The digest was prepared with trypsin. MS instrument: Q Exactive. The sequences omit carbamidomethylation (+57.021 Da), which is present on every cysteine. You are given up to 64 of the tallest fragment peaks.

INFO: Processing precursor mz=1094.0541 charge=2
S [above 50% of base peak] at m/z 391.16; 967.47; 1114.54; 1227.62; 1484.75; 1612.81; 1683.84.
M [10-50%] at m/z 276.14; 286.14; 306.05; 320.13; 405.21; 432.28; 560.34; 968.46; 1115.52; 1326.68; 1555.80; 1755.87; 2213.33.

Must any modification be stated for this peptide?
No reportable modification.

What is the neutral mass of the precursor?
It is 2186.094 Da, since (m/z − 1.00728) × 2 gives that value.

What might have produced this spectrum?
IDGFAAGAGTVLFYEDQSVVK
Estimated probability: 99%

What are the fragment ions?
286.14 -> b3, 391.16 -> int DGFA, 432.28 -> y4, 560.34 -> y5, 967.47 -> y8, 1114.54 -> y9, 1227.62 -> y10, 1326.68 -> y11, 1484.75 -> y13, 1555.80 -> y14, 1612.81 -> y15, 1683.84 -> y16

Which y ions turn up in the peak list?
y4, y5, y8, y9, y10, y11, y13, y14, y15 and y16.

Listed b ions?
b3.

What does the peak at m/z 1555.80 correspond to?
m/z 1555.80 is due to y14, that is, the last 14 residues (AGTVLFYEDQSVVK), charge 1+.

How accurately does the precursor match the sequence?
Calc. m/z 1094.0521, error +1.9 ppm.